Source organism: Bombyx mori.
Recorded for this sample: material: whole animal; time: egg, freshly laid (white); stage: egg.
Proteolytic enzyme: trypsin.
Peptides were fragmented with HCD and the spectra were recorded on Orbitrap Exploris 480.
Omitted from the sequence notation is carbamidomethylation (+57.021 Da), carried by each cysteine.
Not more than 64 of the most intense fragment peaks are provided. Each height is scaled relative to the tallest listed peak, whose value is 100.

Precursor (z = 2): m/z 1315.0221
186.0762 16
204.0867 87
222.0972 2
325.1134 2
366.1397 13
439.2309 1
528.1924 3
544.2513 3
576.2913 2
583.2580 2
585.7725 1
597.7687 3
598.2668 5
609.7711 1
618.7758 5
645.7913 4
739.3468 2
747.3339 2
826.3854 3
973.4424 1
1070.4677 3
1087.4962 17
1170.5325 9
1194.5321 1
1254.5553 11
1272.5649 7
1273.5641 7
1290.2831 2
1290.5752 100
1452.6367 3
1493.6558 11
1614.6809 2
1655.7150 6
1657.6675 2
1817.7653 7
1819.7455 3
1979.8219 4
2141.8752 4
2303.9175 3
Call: N[+1540.5285]FSYHTYR at M+1
Probability: 0.90
Alternative assignments: none
Modifications: an N-glycan of composition HexNAc2Hex7 on N1
Chemical formula: C108H162N16O59
Bond coverage: 5 of 7
Precursor neutral mass: 2628.030 Da (M+1 peak)
What each peak is:
186.0762 16 ox HexNAc-H2O
204.0867 87 ox HexNAc
222.0972 2 n/a
325.1134 2 n/a
366.1397 13 ox HexHexNAc
439.2309 1 y3
528.1924 3 ox Hex2HexNAc
544.2513 3 Y0++
576.2913 2 y4
583.2580 2 n/a
585.7725 1 n/a
597.7687 3 n/a
598.2668 5 n/a
609.7711 1 n/a
618.7758 5 n/a
645.7913 4 Y1++
739.3468 2 y5
747.3339 2 Y2++
826.3854 3 y6
973.4424 1 y7
1070.4677 3 n/a
1087.4962 17 Y0
1170.5325 9 n/a
1194.5321 1 n/a
1254.5553 11 n/a
1272.5649 7 n/a
1273.5641 7 n/a
1290.2831 2 n/a
1290.5752 100 Y1
1452.6367 3 n/a
1493.6558 11 Y2
1614.6809 2 n/a
1655.7150 6 Y3
1657.6675 2 n/a
1817.7653 7 Y4
1819.7455 3 n/a
1979.8219 4 Y5
2141.8752 4 n/a
2303.9175 3 n/a